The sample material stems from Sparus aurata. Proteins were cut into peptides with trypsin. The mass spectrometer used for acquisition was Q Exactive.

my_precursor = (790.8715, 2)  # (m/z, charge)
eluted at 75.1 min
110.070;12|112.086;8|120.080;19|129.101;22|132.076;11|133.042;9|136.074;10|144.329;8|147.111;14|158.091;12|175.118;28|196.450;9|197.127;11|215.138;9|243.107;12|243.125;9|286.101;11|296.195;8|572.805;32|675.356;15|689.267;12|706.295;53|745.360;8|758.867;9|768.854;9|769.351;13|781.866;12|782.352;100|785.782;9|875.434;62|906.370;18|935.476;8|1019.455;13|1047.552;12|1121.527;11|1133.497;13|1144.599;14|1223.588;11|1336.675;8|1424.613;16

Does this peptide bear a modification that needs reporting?
Modified: yes (carbamidomethylation on C11).

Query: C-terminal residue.
The residue is arginine (R).

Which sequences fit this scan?
RMTMADAELNC[Carbamidomethyl]IR
P(correct): 99%

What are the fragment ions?
imm R-NH3 112.086 | imm C(cam) 133.042 | y1-NH3 158.091 | y1 175.118 | y5 675.356 | b6-NH3 689.267 | b6 706.295 | precursor-H2O++ 781.866 | precursor-NH3++ 782.352 | y7 875.434 | b8 906.370 | b9 1019.455 | b10 1133.497 | y12 1424.613

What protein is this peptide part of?
Galactose-specific lectin nattectin-like (LOC115584950, A0A671U3V0), residues 51 to 63.

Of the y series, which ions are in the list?
y1, y5, y7 and y12.

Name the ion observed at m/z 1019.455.
The annotation at m/z 1019.455 is b9, which stands for the first 9 residues (RMTMADAEL), charge 1+.

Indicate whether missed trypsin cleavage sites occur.
1 in total, after R1.